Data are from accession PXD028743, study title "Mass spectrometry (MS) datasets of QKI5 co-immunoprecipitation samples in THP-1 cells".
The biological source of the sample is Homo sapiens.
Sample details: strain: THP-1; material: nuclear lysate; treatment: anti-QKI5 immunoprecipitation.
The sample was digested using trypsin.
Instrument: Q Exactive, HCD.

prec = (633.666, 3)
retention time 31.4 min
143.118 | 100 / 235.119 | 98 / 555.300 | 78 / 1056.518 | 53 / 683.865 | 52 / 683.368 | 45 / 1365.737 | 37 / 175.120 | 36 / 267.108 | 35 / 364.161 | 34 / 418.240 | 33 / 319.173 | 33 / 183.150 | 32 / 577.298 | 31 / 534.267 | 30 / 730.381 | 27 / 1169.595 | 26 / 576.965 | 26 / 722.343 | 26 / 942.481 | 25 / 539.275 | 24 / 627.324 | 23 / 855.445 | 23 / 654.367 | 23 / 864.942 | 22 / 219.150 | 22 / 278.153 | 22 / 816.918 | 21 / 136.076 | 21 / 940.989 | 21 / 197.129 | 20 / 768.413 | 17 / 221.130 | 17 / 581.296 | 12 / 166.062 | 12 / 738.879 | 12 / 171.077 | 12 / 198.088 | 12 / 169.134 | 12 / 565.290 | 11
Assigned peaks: a_1 143.118, PV-CO internal 169.134, y_1 175.120, PV internal 197.129, PH internal 235.119, HE internal 267.108, y_5(2+) 278.153, y_3 319.173, PHE internal 364.161, y_4 418.240, b_4 534.267, y_5 555.300, y_16(3+) 576.965, y_16(3+) iso1 577.298, y_6 654.367, y_13(2+) 683.368, y_13(2+) iso1 683.865, b_6 730.381, y_14-H2O(2+) 738.879, y_7 768.413, y_8 855.445, y_16(2+) 864.942, y_9 942.481, y_10 1056.518, y_11 1169.595, y_13 1365.737
Candidate: (+57.02)-IPHEPVINSSNVHVGSR
Probability correct: 0.85
Modifications: carbamidomethylation on the N-terminus
Elemental formula: C81H131N27O26
Calculated monoisotopic mass: 1897.9759 Da
Matched intensity: 78%
Protein: Zinc finger protein 638 (ZNF638, Q14966)
Order taken from the database: P2-E4, P5-V6, G15-S16